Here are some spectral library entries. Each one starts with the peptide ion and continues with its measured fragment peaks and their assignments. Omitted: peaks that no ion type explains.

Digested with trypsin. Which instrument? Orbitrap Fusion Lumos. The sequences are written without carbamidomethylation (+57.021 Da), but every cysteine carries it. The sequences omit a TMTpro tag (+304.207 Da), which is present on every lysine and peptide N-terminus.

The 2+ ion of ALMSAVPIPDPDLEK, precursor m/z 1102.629
877.512 (100) "b6"
905.526 (90) "y5"
778.445 (68) "b5"
1117.603 (52) "y7"
1327.741 (43) "y9"
451.319 (37) "y1"
707.405 (24) "b4"
489.336 (20) "b2"
1087.653 (19) "b8"
376.252 (19) "b1"
620.378 (16) "b3"
693.448 (14) "y3"
760.435 (14) "b5-H2O"
849.516 (11) "a6"
580.361 (9) "y2"
305.215 (7) "whole tag"
Confidence in the match: very strong

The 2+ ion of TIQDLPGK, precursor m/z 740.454
605.393 (100) "y3"
762.431 (80) "b4"
875.514 (48) "b5"
718.478 (32) "y4"
406.262 (30) "b1"
519.346 (18) "b2"
451.319 (17) "y1"
647.404 (13) "b3"
961.564 (11) "y6"
305.213 (10) "whole tag"
833.510 (8) "y5"
1074.657 (8) "y7"
847.527 (6) "a5"
508.345 (5) "y2"
378.268 (5) "a1"
731.454 (5) "prec-H2O++"
357.177 (4) "int(IQD)"
1029.592 (4) "b7"
501.336 (4) "b2-H2O"
491.352 (3) "a2"
944.541 (3) "y6-NH3"
745.406 (3) "b4-NH3"
Confidence in the match: very strong

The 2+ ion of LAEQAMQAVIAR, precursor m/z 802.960
1187.619 (100) "y11"
418.297 (62) "b1"
987.534 (60) "y9"
618.383 (55) "b3"
817.474 (40) "b5"
175.118 (38) "y1"
305.214 (37) "whole tag"
489.336 (36) "b2"
746.435 (34) "b4"
1116.581 (33) "y10"
390.303 (33) "a1"
948.515 (32) "b6"
859.482 (30) "y8"
1147.610 (22) "b8"
1246.679 (17) "b9"
359.238 (16) "y3"
458.308 (16) "y4"
529.341 (12) "y5"
331.141 (11) "int(QAM)"
342.213 (9) "y3-NH3"
Confidence in the match: very strong

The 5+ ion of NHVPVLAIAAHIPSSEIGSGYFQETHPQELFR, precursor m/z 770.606
556.316 (100) "b2"
789.424 (71) "y6"
278.662 (67) "b2++"
655.384 (50) "b3"
1155.545 (47) "y20++ 13C"
110.071 (43) "immonium H"
419.257 (42) "b1"
328.196 (30) "b3++"
1155.043 (26) "y20++"
518.317 (23) "b7++"
610.377 (19) "b9++"
898.923 (17) "y15++ 13C"
926.482 (17) "y7"
169.133 (16) "int(VP-CO)"
381.249 (16) "int(PVLA)"
1027.530 (16) "y8"
528.322 (16) "a2"
401.166 (13) "int(PSSE)"
197.128 (13) "int(VP)"
627.389 (13) "a3"
898.421 (13) "y15++"
310.212 (11) "int(PVL)"
574.858 (10) "b8++"
645.896 (9) "b10++"
955.464 (9) "y16++ 13C"
1432.700 (9) "y11 13C"
1284.633 (9) "y10"
482.798 (8) "b6++"
1431.698 (8) "y11"
393.223 (8) "int(IAAH)"
1146.540 (7) "y20-NH3++"
716.353 (7) "y11++"
426.256 (7) "b5++"
1795.839 (7) "y15"
714.425 (7) "b11++"
1290.785 (7) "b10"
322.187 (7) "y2"
280.140 (7) "int(AAH)"
435.271 (6) "y3"
494.333 (6) "int(PVLAI)"
954.963 (6) "y16++"
175.119 (5) "y1"
Confidence in the match: very strong

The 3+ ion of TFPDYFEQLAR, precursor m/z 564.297
765.410 (100) "b4"
553.331 (84) "b2"
616.342 (84) "y5"
763.411 (73) "y6"
305.214 (69) "whole tag"
136.076 (63) "immonium Y"
406.263 (55) "b1"
120.081 (49) "immonium F"
487.298 (36) "y4"
926.475 (28) "y7"
213.086 (24) "int(PD)"
359.240 (20) "y3"
598.325 (19) "y5-H2O"
525.334 (16) "a2"
928.468 (16) "b5"
246.156 (15) "y2"
1041.493 (14) "y8"
900.484 (12) "a5"
Confidence in the match: very strong

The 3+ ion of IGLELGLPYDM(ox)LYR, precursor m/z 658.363
717.446 (100) "b4"
909.443 (81) "y7-CH4SO"
887.549 (70) "b6"
588.402 (38) "b3"
475.320 (28) "b2"
973.443 (26) "y7"
487.225 (23) "y7++"
534.304 (20) "y4-CH4SO"
649.328 (15) "y5-CH4SO"
418.299 (15) "b1"
830.529 (14) "b5"
812.395 (13) "y6-CH4SO"
689.449 (11) "a4"
877.391 (11) "y6 13C"
876.392 (10) "y6"
1000.635 (10) "b7"
175.119 (10) "y1"
455.227 (9) "y7-CH4SO++"
305.214 (9) "whole tag"
560.408 (7) "a3"
376.149 (7) "int(PYD)"
713.325 (7) "y5"
338.182 (7) "y2"
598.302 (5) "y4"
1079.549 (5) "y9-CH4SO"
523.185 (4) "int(PYDM(ox))"
Confidence in the match: very strong